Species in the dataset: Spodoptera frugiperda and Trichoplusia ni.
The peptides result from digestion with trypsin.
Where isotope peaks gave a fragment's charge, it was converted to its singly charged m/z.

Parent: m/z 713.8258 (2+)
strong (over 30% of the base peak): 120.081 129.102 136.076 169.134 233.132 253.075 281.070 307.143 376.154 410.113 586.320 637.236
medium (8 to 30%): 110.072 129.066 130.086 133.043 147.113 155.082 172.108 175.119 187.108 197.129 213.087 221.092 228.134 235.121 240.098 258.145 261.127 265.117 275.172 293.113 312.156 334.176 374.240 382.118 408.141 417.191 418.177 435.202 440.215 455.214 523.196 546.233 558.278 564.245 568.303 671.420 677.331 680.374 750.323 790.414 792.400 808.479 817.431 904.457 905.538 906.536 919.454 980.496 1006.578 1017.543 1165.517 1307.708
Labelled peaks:
- 147.11: y1 +K
- 307.14: y2 +C[Carbamidomethyl]
- 435.20: y3 +Q
- 564.25: y4 +E
- 677.33: y5 +I
- 790.41: y6 +L
- 904.46: y7 +N
- 1017.54: y8 +L
- 281.07: b2 +C[Pyro-carbamidomethyl]H
- 410.11: b3 +E
- 523.20: b4 +L
- 637.24: b5 +N
- 750.32: b6 +L
- 129.10: y1-H2O
- 130.09: y1-NH3
- 417.19: y3-H2O
- 418.18: y3-NH3
- 546.23: y4-H2O
- 253.08: a2
- 382.12: a3
- 110.07: immonium H
- 133.04: immonium C(cam)
Candidates, best first:
#1 C[Pyro-carbamidomethyl]HELNLIEQC[Carbamidomethyl]K, likely, 75%
Observed mass: 1425.637 Da